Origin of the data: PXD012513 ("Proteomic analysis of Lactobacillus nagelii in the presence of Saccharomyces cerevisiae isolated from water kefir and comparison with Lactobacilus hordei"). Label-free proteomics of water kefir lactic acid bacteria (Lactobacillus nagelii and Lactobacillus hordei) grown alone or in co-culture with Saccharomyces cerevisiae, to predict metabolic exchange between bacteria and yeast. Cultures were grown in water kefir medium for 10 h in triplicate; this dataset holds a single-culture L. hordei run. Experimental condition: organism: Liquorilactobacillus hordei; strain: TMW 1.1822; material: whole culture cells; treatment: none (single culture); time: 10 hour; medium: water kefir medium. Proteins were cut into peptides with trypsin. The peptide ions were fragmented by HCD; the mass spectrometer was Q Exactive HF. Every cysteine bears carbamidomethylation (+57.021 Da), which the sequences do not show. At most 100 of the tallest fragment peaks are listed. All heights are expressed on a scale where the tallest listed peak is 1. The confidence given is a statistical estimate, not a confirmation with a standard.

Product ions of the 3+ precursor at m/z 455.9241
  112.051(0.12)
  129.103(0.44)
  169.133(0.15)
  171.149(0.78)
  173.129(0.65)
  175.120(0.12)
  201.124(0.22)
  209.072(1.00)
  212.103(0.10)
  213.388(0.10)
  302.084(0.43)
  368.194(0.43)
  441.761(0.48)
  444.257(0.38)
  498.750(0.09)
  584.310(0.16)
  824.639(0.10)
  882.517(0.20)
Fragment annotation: {"175.120": "y(1) +R", "444.257": "y(4) +PAT", "882.517": "y(8)", "441.761": "y(8)^2", "584.310": "y(11)^2 +NGN", "171.149": "a(2)"}
Top hit: VVNGNPNVKPATR
Chance of being right: 0.90
Calculated mass: 1364.7524 Da | Share of listed intensity explained: 36% | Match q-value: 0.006 | Neutral mass: 1364.750 Da